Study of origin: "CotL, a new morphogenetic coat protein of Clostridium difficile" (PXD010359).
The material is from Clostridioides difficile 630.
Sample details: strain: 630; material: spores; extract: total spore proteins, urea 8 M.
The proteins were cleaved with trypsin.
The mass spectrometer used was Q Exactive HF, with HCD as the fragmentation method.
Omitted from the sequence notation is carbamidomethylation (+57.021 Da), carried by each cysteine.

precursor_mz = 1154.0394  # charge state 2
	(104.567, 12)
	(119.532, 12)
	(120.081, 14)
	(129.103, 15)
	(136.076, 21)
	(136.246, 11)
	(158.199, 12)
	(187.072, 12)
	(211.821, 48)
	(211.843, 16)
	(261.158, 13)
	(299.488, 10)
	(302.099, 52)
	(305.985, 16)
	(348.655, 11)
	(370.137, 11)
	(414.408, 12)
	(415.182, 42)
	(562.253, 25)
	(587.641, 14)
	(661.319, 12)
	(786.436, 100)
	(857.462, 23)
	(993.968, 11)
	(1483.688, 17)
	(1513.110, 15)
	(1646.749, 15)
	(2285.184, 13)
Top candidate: DADIFVYSSSSDYAPNLDSIK
Certainty: 90%
Calculated mass: 2306.0590 Da
Mass error: +2.3 ppm
Matched intensity: 62%
Bonds covered: 8 of 20
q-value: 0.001
Protein: ABC-type transport system, iron-family extracellular solute-binding protein (CD630_29990, Q184J0)
Residues the ladder does not order: D1-A2, S8-Y13, P15-K21
Labelled peaks:
| m/z | ion |
|---|---|
| 786.436 | y7 |
| 857.462 | y8 |
| 1483.688 | y14 |
| 1646.749 | y15 |
| 187.072 | b2 |
| 302.099 | b3 |
| 415.182 | b4 |
| 562.253 | b5 |
| 661.319 | b6 |
| 129.103 | y1-H2O |
| 261.158 | internal IF |
| 120.081 | Imm-F |
| 136.076 | Imm-Y |